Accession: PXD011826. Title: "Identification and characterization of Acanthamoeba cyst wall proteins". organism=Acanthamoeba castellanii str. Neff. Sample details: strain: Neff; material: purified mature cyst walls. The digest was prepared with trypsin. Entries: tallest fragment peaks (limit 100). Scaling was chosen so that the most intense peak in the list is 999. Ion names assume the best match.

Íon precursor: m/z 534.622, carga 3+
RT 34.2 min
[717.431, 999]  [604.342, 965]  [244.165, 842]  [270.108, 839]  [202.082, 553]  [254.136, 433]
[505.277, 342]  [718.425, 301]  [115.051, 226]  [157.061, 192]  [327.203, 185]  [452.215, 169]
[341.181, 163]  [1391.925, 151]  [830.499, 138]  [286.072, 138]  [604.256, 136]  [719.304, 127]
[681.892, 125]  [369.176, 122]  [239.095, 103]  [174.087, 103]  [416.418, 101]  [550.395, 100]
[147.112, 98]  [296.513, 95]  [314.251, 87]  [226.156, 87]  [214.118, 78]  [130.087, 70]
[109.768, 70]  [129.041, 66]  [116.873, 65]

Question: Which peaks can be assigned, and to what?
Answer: 147.11: y1 +K, 244.17: y2 +P, 505.28: y4 +NF, 604.34: y5 +V, 717.43: y6 +L, 830.50: y7 +I, 202.08: b2 +SN, 130.09: y1-17, 226.16: y2-18, 174.09: a2, 214.12: internal VN, 270.11: internal PGD, 327.20: internal LVN, 369.18: internal PGDV

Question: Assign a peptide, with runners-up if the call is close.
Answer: {"SNPGDVTTILVNFPK": 0.99}

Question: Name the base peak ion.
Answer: That's y6 at m/z 717.431, in other words the last 6 residues (LVNFPK), charge 1+.

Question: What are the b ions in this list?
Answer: b2.

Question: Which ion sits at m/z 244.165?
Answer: The ion y2 accounts for m/z 244.165: the last 2 residues (PK), charge 1+.